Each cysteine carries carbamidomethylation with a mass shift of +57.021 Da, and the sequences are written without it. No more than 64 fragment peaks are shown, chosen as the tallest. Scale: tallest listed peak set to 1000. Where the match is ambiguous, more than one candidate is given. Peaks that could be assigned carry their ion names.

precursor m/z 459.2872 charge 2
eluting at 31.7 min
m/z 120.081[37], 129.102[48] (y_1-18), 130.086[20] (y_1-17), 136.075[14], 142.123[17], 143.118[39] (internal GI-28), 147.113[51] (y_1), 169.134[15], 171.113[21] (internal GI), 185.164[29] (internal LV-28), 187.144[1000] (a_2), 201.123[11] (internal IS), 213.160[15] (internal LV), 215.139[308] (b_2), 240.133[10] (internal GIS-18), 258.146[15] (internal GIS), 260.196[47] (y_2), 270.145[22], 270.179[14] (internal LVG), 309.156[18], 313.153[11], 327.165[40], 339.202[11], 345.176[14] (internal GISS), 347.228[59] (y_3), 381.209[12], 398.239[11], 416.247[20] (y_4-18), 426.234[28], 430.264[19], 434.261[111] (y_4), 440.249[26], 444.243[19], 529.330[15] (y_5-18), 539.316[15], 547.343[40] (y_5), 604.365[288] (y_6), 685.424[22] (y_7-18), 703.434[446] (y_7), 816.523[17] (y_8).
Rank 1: TLVGISSLK [0.99]
Modifications: none
Molecular formula: C41H76N10O13
Explained intensity: 89%
Bond coverage: 8 of 8
From protein: Leucine-rich repeat 1-like (OLEA9_A053241, A0A8S0TVX9)
Organism: Olea europaea
Neutral mass: 916.560 Da

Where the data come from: Sample organism: Olea europaea subsp. europaea. Conditioned medium centrifuged, filtered (0.45/0.22 µm), lyophilized, TCA/acetone precipitated (or loaded directly), S-Trap trypsin digestion, C18 StageTip cleanup; nanoLC on 50 cm C18, 90 min gradient, Orbitrap Exploris 240 positive DDA top20 HCD. Sample details: strain: cultivar Galega vulgar, embryogenic line; material: conditioned culture medium (secretome). The digesting enzyme was trypsin. MS/MS acquired on Orbitrap Exploris 240.